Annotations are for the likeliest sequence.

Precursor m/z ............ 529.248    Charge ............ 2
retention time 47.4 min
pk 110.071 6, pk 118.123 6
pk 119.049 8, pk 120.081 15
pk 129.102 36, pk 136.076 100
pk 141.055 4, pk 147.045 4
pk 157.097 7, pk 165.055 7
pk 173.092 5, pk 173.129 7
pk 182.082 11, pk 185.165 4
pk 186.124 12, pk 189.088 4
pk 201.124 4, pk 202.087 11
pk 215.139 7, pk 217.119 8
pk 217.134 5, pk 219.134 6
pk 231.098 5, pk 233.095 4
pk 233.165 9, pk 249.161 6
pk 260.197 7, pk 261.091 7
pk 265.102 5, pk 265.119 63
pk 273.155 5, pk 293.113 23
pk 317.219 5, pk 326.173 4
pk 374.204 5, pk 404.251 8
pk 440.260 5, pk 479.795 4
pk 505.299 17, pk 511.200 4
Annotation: Imm-Y (136.08), a2 (265.12), b2 (293.11), y5 (505.30), int GK (186.12), y4 (404.25), int EM (261.09), y2 (260.20), y3 (317.22), int ET (231.10), int SGK (273.16), int TSGK (374.20), int EM-CO (233.10), int TS (189.09)
Match: YEMETSGKI
Estimated confidence: 99%
Close rivals: -
Calculated mass: 1056.4798 Da | Cleavages seen: 5 of 8 | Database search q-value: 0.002 | Source protein: Mitochondrial ornithine transporter 1 (SLC25A15, Q9Y619) | Protein positions: 138-146 | Species: Homo sapiens | Residues whose order the peaks leave open: Y1-E2, M3-E4, K8-I9

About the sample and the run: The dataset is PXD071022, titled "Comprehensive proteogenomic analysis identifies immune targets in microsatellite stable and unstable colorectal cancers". Biological source: Homo sapiens. Conditions of this sample: material: primary tumor tissue (large intestine); clinical group: mucinous adenocarcinoma; extract: HLA class I peptides (W6/32 immunoprecipitation). The experiment did not involve protease digestion of the sample. Instrument = Orbitrap Ascend.